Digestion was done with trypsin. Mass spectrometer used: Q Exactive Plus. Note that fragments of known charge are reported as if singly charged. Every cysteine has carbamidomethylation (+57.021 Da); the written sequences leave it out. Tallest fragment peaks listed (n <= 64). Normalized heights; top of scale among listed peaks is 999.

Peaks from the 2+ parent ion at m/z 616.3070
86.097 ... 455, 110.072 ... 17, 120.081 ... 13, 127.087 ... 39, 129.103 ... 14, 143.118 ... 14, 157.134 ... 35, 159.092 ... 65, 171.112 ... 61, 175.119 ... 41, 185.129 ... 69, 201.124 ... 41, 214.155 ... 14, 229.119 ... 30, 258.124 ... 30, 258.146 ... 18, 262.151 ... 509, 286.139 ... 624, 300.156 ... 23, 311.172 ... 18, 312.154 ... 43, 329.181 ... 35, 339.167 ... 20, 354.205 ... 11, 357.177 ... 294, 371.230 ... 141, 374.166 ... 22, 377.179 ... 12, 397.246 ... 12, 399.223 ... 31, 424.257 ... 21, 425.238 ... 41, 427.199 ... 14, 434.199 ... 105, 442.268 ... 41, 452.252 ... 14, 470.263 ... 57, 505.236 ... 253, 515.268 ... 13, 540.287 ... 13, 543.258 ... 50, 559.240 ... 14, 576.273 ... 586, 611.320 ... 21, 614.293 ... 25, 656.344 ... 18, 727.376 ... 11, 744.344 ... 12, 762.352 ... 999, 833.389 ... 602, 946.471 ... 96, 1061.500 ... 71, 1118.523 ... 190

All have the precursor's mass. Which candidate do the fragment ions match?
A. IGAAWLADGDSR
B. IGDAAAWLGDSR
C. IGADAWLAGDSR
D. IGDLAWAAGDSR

(D)
Matched b and y fragment ions: 7 for A, 10 for B, 11 for C and 17 for D.

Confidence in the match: secure
Matched peaks: 86.097 [imm(L/I)], 143.118 [a2+], 157.134 [internal LA-CO], 159.092 [imm(W)], 171.112 [b2+], 175.119 [y1+], 185.129 [internal LA], 201.124 [internal DL-CO], 229.119 [internal DL], 258.124 [internal AW], 258.146 [a3+], 262.151 [y2+], 286.139 [b3+], 300.156 [internal DLA], 357.177 [internal GDLA], 371.230 [a4+], 377.179 [y3+], 399.223 [b4+], 434.199 [y4+], 442.268 [a5+], 452.252 [b5-H2O+], 470.263 [b5+], 505.236 [y5+], 576.273 [y6+], 656.344 [b6+], 727.376 [b7+], 744.344 [y7-H2O+], 762.352 [y7+], 833.389 [y8+], 946.471 [y9+], 1061.500 [y10+], 1118.523 [y11+]